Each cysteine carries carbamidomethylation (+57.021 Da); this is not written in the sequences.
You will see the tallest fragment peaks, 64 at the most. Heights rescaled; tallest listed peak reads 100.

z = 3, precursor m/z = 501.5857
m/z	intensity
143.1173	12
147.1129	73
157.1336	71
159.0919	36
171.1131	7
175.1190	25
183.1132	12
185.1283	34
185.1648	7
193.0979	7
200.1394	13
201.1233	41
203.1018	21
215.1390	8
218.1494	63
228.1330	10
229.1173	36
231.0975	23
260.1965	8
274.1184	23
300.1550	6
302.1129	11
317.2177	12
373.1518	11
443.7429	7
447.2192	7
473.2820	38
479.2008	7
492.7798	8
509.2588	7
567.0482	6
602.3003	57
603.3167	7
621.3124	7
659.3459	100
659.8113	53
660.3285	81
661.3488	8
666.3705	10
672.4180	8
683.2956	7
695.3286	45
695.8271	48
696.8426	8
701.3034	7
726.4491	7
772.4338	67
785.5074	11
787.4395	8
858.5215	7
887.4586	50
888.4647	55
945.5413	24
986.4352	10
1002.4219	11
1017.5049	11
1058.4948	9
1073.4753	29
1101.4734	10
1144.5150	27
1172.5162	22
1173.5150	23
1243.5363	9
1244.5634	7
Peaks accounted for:
- y_1, 147.1129
- y_2, 218.1494
- y_3, 317.2177
- y_8^2+, 443.7429
- y_9, 1017.5049
- y_9^2+, 509.2588
- y_10^2+, 602.3003
- y_11^2+, 659.8113
- y_12^2+, 695.3286
- b_2, 185.1283
- b_3, 300.1550
- y_2-18, 200.1394
- y_2-17, 201.1233
- a_2, 157.1336
- ADW internal, 373.1518
- immonium W, 159.0919
- y_12^2+ iso1, 695.8271
Hits:
* LADWMDRNPSVAK (prob. 0.85)
* LADWM[+15.9949]DRNPAVAK (prob. 0.15)
More than one peptide fits the precursor and some of the fragments.
Formula: C65H103N19O20S
Calculated monoisotopic mass: 1501.7347 Da
Matched intensity: 39%
Bonds covered: 8 of 12
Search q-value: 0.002
Protein: DNA gyrase subunit B (gyrB, Q6MRR8)
Taxon: Bdellovibrio bacteriovorus
Probably mixed in: IDIGEGQIR, 2+, precursor 500.77. Ions: y_1 175.1190, b_2 229.1173, y_4 473.2820, y_6 659.3459, y_7 772.4338, y_8 887.4586

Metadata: Sample conditions: organism: Bdellovibrio bacteriovorus; material: cells; extract: whole cell extract; method: Q Exactive, HCD, 120 min gradient. Protein digestion was performed with trypsin. For these spectra the fragmentation method was HCD.